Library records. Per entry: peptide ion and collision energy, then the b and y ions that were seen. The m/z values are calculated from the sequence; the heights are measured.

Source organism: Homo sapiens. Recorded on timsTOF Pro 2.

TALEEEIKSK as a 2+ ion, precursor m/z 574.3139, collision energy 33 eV
234.145 <66.8> [y2]
286.176 <30.3> [b3]
362.240 <62.9> [y3]
475.324 <31.5> [y4]
544.261 <44.4> [b5]
604.366 <41.0> [y5]
733.409 <32.0> [y6]
786.388 <39.3> [b7]
862.452 <100.0> [y7]
975.536 <47.8> [y8]
1046.573 <47.2> [y9]

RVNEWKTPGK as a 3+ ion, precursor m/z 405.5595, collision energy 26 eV
301.187 <68.8> [y3]
370.220 <53.4> [b3]
402.235 <13.1> [y4]
457.746 <85.8> [b7(2+)]
499.262 <55.1> [b4]
530.330 <69.3> [y5]
685.342 <76.1> [b5]
716.409 <54.5> [y6]
813.437 <75.0> [b6]
914.484 <100.0> [b7]

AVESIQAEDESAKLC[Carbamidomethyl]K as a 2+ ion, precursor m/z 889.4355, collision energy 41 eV
387.187 <74.9> [b4]
548.323 <17.0> [y4]
619.360 <84.4> [y5]
628.330 <100.0> [b6]
699.367 <34.7> [b7]
835.434 <40.1> [y7]
943.437 <51.0> [b9]
950.461 <53.1> [y8]
1079.504 <46.9> [y9]
1150.541 <24.5> [y10]
1278.599 <58.5> [y11]
1478.716 <47.6> [y13]

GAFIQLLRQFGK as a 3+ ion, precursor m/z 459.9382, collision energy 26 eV
389.218 <58.3> [b4]
495.298 <55.9> [y8(2+)]
551.840 <40.0> [y9(2+)]
625.374 <74.1> [y10(2+)]
748.446 <100.0> [y6]
861.531 <67.0> [y7]
899.546 <47.7> [b8]
989.589 <45.3> [y8]

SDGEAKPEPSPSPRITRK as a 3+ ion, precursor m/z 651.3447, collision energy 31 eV
389.130 <42.1> [b4]
460.167 <34.5> [b5]
517.346 <73.1> [y4]
569.838 <59.3> [y10(2+)]
682.886 <100.0> [y12(2+)]
746.933 <86.9> [y13(2+)]
782.452 <64.8> [y14(2+)]
814.358 <35.9> [b8]
875.484 <65.5> [y16(2+)]
998.443 <56.5> [b10]
1041.616 <72.4> [y9]

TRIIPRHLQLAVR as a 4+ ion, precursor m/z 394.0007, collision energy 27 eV
345.224 <100.0> [y3]
369.243 <59.6> [b6(2+)]
371.240 <25.3> [b3]
437.772 <59.6> [b7(2+)]
458.309 <64.3> [y4]
545.336 <39.0> [y9(2+)]
586.367 <23.0> [y5]
737.478 <35.2> [b6]

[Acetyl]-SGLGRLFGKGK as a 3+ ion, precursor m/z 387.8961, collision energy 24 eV
204.134 <26.8> [y2]
389.251 <19.3> [y4]
403.256 <21.5> [y7(2+)]
431.767 <54.8> [y8(2+)]
488.309 <30.0> [y9(2+)]
516.819 <100.0> [y10(2+)]
536.319 <6.3> [y5]
649.403 <15.6> [y6]
862.526 <20.9> [y8]

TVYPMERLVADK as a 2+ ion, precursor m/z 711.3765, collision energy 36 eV
333.177 <41.9> [y3]
701.430 <100.0> [y6]
830.473 <8.9> [y7]
961.514 <64.5> [y8]
1058.566 <83.9> [y9]
1089.576 <78.2> [b9]
1160.613 <21.0> [b10]
1221.630 <41.1> [y10]
1275.640 <50.0> [b11]

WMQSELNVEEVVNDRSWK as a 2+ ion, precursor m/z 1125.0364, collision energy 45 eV
420.224 <71.8> [y3]
576.325 <100.0> [y4]
805.395 <72.7> [y6]
904.464 <42.7> [y7]
1117.498 <8.2> [b9]
1261.617 <41.8> [y10]

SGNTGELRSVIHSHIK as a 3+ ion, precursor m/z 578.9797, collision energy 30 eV
259.104 <21.3> [b3]
260.197 <9.2> [y2]
311.177 <20.1> [y5(2+)]
360.151 <17.6> [b4]
367.719 <30.8> [y6(2+)]
397.256 <15.2> [y3]
417.253 <16.4> [y7(2+)]
451.720 <21.3> [b9(2+)]
484.288 <17.1> [y4]
501.254 <14.9> [b10(2+)]
538.820 <16.7> [y9(2+)]
557.796 <18.6> [b11(2+)]
595.362 <33.0> [y10(2+)]
621.347 <38.7> [y5]
626.326 <12.6> [b12(2+)]
659.883 <26.7> [y11(2+)]
688.394 <100.0> [y12(2+)]
734.431 <18.6> [y6]
738.371 <25.1> [b14(2+)]
738.918 <77.6> [y13(2+)]
794.913 <14.4> [b15(2+)]
795.939 <42.1> [y14(2+)]
824.450 <1.4> [y15(2+)]
833.499 <3.0> [y7]
902.433 <7.3> [b9]
920.531 <6.9> [y8]
1001.501 <3.0> [b10]
1114.585 <10.9> [b11]
1251.644 <11.0> [b12]
1338.676 <11.4> [b13]

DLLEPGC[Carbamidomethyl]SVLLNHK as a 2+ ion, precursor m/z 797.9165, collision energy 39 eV
342.202 <86.6> [b3]
511.299 <78.4> [y4]
624.383 <22.7> [y5]
810.483 <13.4> [y7]
970.514 <100.0> [y8]
1124.588 <81.4> [y10]

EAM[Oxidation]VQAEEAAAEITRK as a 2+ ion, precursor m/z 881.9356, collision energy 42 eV
348.122 <56.5> [b3]
517.346 <42.0> [y4]
646.286 <74.8> [b6]
646.388 <77.1> [y5]
717.425 <54.2> [y6]
775.329 <58.0> [b7]
788.462 <58.0> [y7]
859.500 <79.4> [y8]
975.409 <44.3> [b9]
1117.585 <16.0> [y10]
1188.622 <100.0> [y11]
1616.758 <58.8> [b15]

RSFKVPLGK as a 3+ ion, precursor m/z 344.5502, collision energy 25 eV
244.140 <14.1> [b2]
309.690 <29.9> [b5(2+)]
317.218 <100.0> [y3]
391.209 <45.7> [b3]
414.271 <55.4> [y4]
513.340 <35.9> [y5]
519.304 <60.3> [b4]
618.372 <31.5> [b5]